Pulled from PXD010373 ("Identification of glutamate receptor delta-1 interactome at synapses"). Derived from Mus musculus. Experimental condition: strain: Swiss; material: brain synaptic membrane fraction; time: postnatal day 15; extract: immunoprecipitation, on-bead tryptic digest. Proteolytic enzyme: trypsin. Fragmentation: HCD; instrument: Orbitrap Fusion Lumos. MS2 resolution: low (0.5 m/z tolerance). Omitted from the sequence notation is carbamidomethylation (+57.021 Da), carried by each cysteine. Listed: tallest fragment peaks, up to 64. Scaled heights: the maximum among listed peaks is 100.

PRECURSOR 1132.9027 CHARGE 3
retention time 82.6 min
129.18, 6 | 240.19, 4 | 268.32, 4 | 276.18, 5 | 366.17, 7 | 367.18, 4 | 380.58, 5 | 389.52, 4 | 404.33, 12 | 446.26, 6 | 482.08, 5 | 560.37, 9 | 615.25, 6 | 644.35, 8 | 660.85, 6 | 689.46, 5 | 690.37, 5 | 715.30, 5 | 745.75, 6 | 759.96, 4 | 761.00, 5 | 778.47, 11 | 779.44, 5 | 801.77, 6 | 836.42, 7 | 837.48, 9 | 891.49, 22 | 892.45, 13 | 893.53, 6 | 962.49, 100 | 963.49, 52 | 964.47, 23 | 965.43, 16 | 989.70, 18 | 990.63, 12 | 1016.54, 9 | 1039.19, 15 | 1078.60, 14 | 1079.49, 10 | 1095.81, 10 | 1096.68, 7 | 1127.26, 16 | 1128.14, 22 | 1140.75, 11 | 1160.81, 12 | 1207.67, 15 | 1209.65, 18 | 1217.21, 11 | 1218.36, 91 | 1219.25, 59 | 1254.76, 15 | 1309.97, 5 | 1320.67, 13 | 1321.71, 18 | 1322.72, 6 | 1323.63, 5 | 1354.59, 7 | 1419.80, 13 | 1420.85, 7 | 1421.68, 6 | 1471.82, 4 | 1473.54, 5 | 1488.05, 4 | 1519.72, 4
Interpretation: NRGSVTYIAPPGNYDASDVVLELEFEGVKEK, 0.99
Mods: none; Chemical formula: C151H234N38O51; Precursor mass error: -0.7 ppm; Share of listed intensity explained: 59%; Cleavages seen: 14 of 30; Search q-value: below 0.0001; Source protein: V-type proton ATPase catalytic subunit A (Atp6v1a, P50516); Protein positions: 172-202; Organism: Mus musculus; Observed mass: 3395.686 Da; Order taken from the database: N1-T6, P10-D18, L23-E24, G27-V28, E30-K31
Peak labels:
b9	962.49
y22++	1218.36
b9 13C	963.49
b8	891.49
b19++	989.70
p-H2O+++	1127.26
b20++	1039.19
y10	1207.67
y9	1078.60
y11	1320.67
b8 13C	892.45
y12	1419.80
y3	404.33
b7	778.47
b21++	1095.81
y9 13C	1079.49
y5	560.37
y7	836.42
b25++	1354.59
y12 13C	1420.85
y11++	660.85
b6	615.25
y1-H2O	129.18
b8++	446.26
y2	276.18
y6	689.46
b7 13C	779.44
y13++	759.96